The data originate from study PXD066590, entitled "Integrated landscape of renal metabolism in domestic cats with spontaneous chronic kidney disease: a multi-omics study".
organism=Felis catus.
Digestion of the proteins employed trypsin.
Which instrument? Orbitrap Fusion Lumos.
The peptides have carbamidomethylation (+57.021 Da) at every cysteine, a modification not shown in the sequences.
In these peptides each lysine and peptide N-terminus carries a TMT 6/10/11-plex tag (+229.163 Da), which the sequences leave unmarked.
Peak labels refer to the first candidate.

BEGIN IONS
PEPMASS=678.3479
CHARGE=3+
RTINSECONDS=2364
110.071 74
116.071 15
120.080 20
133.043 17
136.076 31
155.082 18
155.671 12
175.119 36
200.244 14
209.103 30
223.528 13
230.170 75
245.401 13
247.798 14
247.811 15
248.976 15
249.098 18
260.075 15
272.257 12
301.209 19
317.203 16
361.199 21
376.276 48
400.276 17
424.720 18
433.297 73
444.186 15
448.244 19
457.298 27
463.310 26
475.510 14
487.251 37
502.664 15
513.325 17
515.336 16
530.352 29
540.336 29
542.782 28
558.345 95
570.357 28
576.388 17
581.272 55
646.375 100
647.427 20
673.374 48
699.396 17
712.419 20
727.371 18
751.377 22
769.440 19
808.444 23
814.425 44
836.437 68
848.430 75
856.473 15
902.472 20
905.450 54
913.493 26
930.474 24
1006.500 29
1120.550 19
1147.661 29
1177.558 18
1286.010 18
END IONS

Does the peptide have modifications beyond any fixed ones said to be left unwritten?
No modifications to list.

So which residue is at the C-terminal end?
Residue: arginine (R).

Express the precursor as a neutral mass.
(m/z − 1.00728) × 3 = 2032.022 Da.

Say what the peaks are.
y_1+ 175.119
y_5+ 581.272
y_7+ 751.377
y_8+ 848.430
y_8++ 424.720
y_9+ 905.450
y_10+ 1006.500
y_12+ 1120.550
y_13+ 1177.558
b_1+ 301.209
b_2+ 400.276
b_3+ 457.298
b_4+ 558.345
b_6+ 712.419
b_7+ 769.440
b_8+ 856.473
b_9+ 913.493
b_4-H2O+ 540.336
a_4+ 530.352
intact tag 230.170

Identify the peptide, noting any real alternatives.
AVGTPGGSGGGTGPGISTMSR
Match probability: 99%